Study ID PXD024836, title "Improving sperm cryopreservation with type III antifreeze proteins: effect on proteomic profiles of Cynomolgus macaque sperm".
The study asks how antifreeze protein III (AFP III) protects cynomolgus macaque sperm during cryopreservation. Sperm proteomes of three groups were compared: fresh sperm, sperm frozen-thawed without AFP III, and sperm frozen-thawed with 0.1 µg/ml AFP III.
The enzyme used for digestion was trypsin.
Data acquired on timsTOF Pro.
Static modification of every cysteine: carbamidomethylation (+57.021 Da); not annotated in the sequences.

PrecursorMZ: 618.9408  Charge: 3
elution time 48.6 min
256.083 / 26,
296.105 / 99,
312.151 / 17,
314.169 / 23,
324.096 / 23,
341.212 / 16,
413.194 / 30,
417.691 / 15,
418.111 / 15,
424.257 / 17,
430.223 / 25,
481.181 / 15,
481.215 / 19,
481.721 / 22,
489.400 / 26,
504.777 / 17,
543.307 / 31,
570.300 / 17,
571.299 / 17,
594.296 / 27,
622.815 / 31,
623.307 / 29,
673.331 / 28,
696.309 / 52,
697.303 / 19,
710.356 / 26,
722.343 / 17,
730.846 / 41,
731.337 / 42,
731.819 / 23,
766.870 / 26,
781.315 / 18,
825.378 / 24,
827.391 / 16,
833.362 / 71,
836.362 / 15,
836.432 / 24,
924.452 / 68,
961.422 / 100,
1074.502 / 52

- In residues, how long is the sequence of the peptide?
  16 residues.

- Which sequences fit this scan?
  {"CYADTGLLGAHFVCDR": "very strong"}

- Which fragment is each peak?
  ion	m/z
a2	296.105
b2	324.096
y8²⁺	481.215
y8²⁺ M+1	481.721
y10²⁺	594.296
y11²⁺	622.815
y12²⁺	673.331
y5	696.309
y13-NH3²⁺	722.343
y13²⁺	730.846
b7	781.315
y6	833.362
y8	961.422
y9	1074.502

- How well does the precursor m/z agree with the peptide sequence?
  Calculated m/z: 618.9469; error: -9.9 ppm.

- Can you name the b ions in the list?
  b2 and b7.

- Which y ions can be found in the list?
  y5, y6, y8, y9, y10, y11, y12 and y13.

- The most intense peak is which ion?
  Identity of m/z 961.422: y8 - the last 8 residues (GAHFVCDR), charge 1+.